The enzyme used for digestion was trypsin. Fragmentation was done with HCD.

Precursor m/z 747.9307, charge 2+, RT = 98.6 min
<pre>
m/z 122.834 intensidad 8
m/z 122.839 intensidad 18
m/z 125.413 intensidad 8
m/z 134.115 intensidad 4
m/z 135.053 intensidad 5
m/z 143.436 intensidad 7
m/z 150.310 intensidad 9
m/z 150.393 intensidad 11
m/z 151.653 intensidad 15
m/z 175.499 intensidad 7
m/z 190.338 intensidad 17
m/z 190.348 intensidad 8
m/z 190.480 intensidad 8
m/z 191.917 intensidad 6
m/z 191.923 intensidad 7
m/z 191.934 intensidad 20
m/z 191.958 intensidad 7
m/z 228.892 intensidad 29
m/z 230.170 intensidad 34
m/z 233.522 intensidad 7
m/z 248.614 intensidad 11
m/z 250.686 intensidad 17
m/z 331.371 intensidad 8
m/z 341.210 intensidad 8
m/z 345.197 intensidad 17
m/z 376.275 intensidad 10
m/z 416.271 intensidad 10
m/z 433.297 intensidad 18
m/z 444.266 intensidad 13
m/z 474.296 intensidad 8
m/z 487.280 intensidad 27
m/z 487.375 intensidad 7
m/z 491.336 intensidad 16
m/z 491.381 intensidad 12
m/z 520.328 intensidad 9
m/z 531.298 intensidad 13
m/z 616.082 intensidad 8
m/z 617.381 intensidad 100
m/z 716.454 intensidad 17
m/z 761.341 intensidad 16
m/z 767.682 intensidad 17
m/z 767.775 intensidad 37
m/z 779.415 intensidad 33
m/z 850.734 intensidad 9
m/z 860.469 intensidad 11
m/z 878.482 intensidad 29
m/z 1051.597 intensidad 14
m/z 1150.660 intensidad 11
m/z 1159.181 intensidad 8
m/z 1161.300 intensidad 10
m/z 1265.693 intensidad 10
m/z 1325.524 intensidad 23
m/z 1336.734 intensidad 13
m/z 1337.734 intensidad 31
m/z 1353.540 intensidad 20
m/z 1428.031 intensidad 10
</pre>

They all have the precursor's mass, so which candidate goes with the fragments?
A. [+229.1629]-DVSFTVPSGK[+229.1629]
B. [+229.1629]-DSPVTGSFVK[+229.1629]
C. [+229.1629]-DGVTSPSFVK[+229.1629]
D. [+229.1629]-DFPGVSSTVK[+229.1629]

A, i.e. [+229.1629]-DVSFTVPSGK[+229.1629]. For the b and y ions, the match counts are 12 for A, 3 for B, 3 for C and 3 for D.

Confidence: almost certain, 99%
Annotated peaks: 617.381 = y4, 230.170 = whole tag, 779.415 = b5, 878.482 = b6, 433.297 = y2, 345.197 = b1, 716.454 = y5, 1051.597 = y8, 531.298 = b3, 444.266 = b2, 1150.660 = y9, 860.469 = b6-H2O, 416.271 = a2, 376.275 = y1, 520.328 = y3